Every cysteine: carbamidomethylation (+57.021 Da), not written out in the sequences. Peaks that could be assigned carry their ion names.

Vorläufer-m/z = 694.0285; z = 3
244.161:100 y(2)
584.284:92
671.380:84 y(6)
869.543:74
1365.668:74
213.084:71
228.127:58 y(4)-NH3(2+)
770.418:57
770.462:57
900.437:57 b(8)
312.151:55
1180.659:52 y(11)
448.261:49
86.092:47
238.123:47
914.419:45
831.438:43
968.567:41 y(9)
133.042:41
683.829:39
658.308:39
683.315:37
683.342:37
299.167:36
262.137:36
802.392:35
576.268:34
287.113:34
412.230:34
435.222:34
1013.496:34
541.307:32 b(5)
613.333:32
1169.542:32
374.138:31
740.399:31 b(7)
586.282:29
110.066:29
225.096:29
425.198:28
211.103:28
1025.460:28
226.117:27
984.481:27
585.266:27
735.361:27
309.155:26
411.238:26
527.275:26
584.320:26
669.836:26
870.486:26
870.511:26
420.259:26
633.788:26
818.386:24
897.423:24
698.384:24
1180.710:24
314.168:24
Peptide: VQIEAAQCPDVVVAQIDPK - 90%
Modifications: only the fixed ones
Molecular formula: C90H150N24O30S
Explained intensity: 19%
Backbone bonds with an ion: 6 of 18
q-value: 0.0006
Source protein: Gem-associated protein 2 (GEMIN2, O14893)
Location: 56-74
Order not fixed by the main ion series: V1-A5, A6-Q7, P9-D10, A14-D17, P18-K19

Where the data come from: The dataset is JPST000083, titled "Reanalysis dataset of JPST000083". Species sampled: Homo sapiens. Sample details: strain: 414C2 induced pluripotent stem cell line; material: cells. enzyme=trypsin. MS used: TripleTOF 5600.